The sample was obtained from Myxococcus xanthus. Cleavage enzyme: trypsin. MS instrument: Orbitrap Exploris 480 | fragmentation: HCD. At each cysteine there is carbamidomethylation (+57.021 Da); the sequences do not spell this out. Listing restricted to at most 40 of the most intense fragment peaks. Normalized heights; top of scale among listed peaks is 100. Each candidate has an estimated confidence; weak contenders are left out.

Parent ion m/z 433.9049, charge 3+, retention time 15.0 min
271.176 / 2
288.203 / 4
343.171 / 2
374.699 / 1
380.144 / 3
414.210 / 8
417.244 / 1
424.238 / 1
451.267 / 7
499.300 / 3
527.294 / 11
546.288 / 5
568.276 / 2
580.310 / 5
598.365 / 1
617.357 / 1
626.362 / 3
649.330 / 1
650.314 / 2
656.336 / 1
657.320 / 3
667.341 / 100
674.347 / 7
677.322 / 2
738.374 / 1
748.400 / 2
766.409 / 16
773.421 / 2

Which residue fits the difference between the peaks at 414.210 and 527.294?
Here the gap is 113.084, a match for leucine or isoleucine (L/I) with its residue mass of 113.084.

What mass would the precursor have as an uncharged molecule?
Neutral mass = 3 × (m/z − 1.00728) = 1298.693 Da.

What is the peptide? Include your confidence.
RADAIVQEEIR (99%)

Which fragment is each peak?
271.18 [y(2)-NH3], 288.20 [y(2)], 343.17 [b(3)], 414.21 [b(4)], 417.24 [y(3)], 499.30 [a(5)], 527.29 [b(5)], 546.29 [y(4)], 598.37 [a(6)], 626.36 [b(6)], 656.34 [y(5)-H2O], 657.32 [y(5)-NH3], 674.35 [y(5)], 773.42 [y(6)]
Likely co-fragmented peptide: VVSEYLR, charge 2, m/z 433.24; its peaks: 451.27 [y(3)], 580.31 [y(4)], 667.34 [y(5)], 766.41 [y(6)]